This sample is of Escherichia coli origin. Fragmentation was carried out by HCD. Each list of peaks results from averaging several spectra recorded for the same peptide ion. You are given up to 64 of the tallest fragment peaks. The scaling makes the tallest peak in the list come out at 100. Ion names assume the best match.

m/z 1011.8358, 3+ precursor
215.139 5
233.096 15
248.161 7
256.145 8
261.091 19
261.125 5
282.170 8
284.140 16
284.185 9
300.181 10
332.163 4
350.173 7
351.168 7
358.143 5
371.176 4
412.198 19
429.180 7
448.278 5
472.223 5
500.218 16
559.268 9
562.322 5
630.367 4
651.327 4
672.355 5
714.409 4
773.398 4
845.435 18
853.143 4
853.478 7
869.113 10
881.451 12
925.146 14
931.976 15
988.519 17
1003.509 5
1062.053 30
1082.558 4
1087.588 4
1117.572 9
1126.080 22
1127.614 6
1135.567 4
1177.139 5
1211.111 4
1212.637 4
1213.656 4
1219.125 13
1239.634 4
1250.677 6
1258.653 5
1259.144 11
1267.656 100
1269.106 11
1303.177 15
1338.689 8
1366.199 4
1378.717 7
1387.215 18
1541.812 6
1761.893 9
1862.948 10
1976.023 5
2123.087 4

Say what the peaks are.
1267.656 -> y20++ | 1062.053 -> y17++ | 1126.080 -> y18++ | 412.198 -> internal-PWQ | 261.091 -> b2 | 1387.215 -> y23++ | 988.519 -> y16++ | 284.140 -> internal-PW | 500.218 -> b5 | 931.976 -> y15++ | 1303.177 -> y21++ | 233.096 -> a2 | 925.146 -> y23+++ | 1219.125 -> y19++ | 881.451 -> y14++ | 1259.144 -> y20-NH3++ | 1862.948 -> y15 | 1761.893 -> y14 | 559.268 -> internal-PWQF | 1117.572 -> y18-NH3++ | 256.145 -> internal-PW-CO | 1338.689 -> y22++ | 429.180 -> b4 | 248.161 -> y2 | 1250.677 -> y10 | 1541.812 -> y12 | 472.223 -> a5 | 448.278 -> y4 | 672.355 -> internal-PWQFL | 215.139 -> internal-LT | 1976.023 -> y16 | 1258.653 -> y20-H2O++ | 358.143 -> b3 | 562.322 -> y5 | 2123.087 -> y17 | 773.398 -> internal-PWQFLT | 651.327 -> internal-PAAPWQ

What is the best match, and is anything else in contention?
MEPAAPWQFLTGYYQYRQQLNSLTK
Est. probability: 99%
Next best: -